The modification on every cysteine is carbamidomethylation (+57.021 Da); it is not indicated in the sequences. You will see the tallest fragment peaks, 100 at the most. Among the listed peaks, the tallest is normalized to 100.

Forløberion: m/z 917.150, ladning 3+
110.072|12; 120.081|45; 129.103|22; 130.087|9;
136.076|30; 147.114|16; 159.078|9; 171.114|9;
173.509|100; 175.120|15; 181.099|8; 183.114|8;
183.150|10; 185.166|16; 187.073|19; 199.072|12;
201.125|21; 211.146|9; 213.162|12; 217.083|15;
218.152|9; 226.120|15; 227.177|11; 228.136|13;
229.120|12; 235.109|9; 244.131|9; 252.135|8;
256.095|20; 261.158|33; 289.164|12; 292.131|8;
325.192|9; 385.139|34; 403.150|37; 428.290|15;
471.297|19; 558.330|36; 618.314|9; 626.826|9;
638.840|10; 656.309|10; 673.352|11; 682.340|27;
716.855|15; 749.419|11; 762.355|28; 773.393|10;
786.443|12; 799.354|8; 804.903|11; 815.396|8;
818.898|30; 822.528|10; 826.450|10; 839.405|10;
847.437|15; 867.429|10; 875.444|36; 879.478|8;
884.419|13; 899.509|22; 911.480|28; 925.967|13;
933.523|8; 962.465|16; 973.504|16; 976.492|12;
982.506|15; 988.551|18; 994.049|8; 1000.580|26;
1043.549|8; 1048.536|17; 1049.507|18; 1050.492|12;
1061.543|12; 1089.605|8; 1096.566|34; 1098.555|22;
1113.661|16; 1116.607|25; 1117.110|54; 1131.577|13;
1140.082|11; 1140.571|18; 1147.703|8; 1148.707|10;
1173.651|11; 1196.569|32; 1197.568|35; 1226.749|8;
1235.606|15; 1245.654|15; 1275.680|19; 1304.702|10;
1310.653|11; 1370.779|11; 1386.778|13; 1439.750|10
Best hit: DISEARPDITHQCLLTLLDSPINK [almost certain, 99%]
Elemental formula: C118H197N33O40S
Calculated mass: 2748.4116 Da
Intensity explained: 37%
Backbone bonds with an ion: 15 of 23
Source protein: Ribosomal RNA small subunit methyltransferase NEP1 (EMG1, Q06287)
Taxon: Saccharomyces cerevisiae
Peaks accounted for: 875.444 = b15++, 558.330 = y5, 1096.566 = b19++, 261.158 = y2, 818.898 = b14++, 762.355 = b13++, 911.480 = precursor-NH3+++, 682.340 = b12++, 1000.580 = y9, 129.103 = y1-H2O, 1098.555 = b10, 201.125 = a2, 471.297 = y4, 1113.661 = y10, 147.114 = y1, 973.504 = b17-H2O++, 982.506 = b17++, 1235.606 = b11, 884.419 = b8, 1386.778 = y12, 1131.577 = b20-NH3++, 925.967 = b16++, 110.072 = imm H, 229.120 = b2, 786.443 = y7, 749.419 = y13-NH3++, 1140.082 = b20++, 673.352 = y6, 826.450 = y14++, 130.087 = y1-NH3, 244.131 = y2-NH3, 325.192 = internal-PIN, 618.314 = b11++, 1226.749 = y11, 933.523 = y16++

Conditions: Origin (species): Saccharomyces cerevisiae. The sample: method: nano C18 LC, Orbitrap Fusion DDA, label-free. Enzymatic digestion was performed using trypsin. MS/MS fragmentation: HCD.